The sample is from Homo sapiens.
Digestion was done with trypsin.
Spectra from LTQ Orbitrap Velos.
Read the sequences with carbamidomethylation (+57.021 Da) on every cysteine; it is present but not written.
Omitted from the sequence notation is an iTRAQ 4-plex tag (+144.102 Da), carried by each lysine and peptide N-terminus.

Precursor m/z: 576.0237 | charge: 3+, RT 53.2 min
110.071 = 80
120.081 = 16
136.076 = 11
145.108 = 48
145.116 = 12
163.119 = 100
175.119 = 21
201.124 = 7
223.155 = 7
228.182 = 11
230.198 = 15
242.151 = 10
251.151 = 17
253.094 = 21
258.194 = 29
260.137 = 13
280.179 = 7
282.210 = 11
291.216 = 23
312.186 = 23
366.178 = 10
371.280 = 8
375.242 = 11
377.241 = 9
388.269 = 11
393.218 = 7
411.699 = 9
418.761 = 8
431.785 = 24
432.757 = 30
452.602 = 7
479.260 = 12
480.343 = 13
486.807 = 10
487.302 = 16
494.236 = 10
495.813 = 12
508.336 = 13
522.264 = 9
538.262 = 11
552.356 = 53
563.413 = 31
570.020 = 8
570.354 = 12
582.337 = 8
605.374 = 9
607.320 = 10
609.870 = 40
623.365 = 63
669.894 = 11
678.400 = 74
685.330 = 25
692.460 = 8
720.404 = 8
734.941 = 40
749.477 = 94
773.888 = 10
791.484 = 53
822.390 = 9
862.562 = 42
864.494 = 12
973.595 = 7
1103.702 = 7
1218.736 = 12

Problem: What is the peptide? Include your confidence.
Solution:
  LLHDLQIGEKK - very strong, 99%

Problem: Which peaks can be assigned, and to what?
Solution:
110.07: immonium H
145.11: tag ion
223.16: internal LH-CO
230.20: a(1)
242.15: internal LQ
251.15: internal LH
253.09: internal HD
258.19: b(1)
282.21: y(2)++
291.22: y(1)
312.19: b(4)++
366.18: internal LHD
371.28: b(2)
375.24: y(4)++
431.79: y(5)++
432.76: b(6)++
452.60: y(9)+++
479.26: internal LHDL
480.34: a(3)
486.81: y(6)-H2O++
487.30: y(6)-NH3++
494.24: internal HDLQ
495.81: y(6)++
508.34: b(3)
552.36: y(7)++
563.41: y(2)
570.02: precursor-H2O+++
570.35: precursor-NH3+++
582.34: b(9)++
609.87: y(8)++
623.37: b(4)
678.40: y(9)++
692.46: y(3)
734.94: y(10)++
749.48: y(4)
862.56: y(5)
973.60: y(6)-NH3
1103.70: y(7)
1218.74: y(8)